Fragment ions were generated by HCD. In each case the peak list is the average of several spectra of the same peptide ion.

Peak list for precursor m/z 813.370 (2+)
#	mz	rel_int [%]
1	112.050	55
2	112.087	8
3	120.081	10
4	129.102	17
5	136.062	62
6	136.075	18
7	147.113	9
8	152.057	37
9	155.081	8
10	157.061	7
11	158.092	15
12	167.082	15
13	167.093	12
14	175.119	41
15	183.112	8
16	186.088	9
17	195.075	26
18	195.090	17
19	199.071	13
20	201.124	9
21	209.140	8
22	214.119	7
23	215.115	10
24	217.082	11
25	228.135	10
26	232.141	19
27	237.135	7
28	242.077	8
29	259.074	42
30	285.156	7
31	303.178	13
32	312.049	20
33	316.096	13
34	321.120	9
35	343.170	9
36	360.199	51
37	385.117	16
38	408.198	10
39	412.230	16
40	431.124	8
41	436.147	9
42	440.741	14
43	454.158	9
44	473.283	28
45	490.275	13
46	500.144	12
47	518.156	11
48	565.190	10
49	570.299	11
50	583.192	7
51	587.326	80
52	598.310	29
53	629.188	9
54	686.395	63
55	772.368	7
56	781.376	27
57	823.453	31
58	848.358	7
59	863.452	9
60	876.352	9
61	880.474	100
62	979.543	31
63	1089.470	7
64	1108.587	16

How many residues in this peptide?
The peptide has 16 residues.

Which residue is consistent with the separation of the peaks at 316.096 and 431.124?
The step is 115.028; asparagine (N) with deamidation has residue mass 115.027 and matches it.

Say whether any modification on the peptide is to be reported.
Yep: cyclisation to pyroglutamate on Q1, oxidation on M2 and deamidation on N4.

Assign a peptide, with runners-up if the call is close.
Q[Gln->pyro-Glu]M[Oxidation]GN[Deamidated]SEVGHVNLGAGR
Match confidence: 0.99

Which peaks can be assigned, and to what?
imm R-NH3: 112.09
y1-NH3: 158.09
int GH-CO: 167.09
y1: 175.12
int GAG: 186.09
b2-CH4SO: 195.08
int GH: 195.09
int SE-H2O: 199.07
int HV-CO: 209.14
int VN: 214.12
y2-NH3: 215.12
int SE: 217.08
int NL: 228.14
y2: 232.14
int HV: 237.14
b2: 259.07
int NLG: 285.16
y3: 303.18
b3: 316.10
y4-NH3: 343.17
y4: 360.20
int GHVN: 408.20
y8²⁺: 412.23
b4: 431.12
y9²⁺: 440.74
b5-CH4SO: 454.16
y5: 473.28
y10²⁺: 490.28
b5-H2O: 500.14
b5: 518.16
y6-NH3: 570.30
b6-CH4SO: 583.19
y6: 587.33
y12²⁺: 598.31
b6-H2O: 629.19
y7: 686.40
p-CH4SO²⁺: 781.38
y8: 823.45
y9-NH3: 863.45
b9-CH4SO: 876.35
y9: 880.47
y10: 979.54
b11-CH4SO: 1089.47
y11: 1108.59

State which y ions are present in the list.
y1, y2, y3, y4, y5, y6, y7, y8, y9, y10, y11 and y12.

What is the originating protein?
2,3-bisphosphoglycerate-independent phosphoglycerate mutase (gpmI, P37689), residues 60 to 75.

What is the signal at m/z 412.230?
Peak m/z 412.230 -> y8²⁺: the last 8 residues (HVNLGAGR), charge 2+.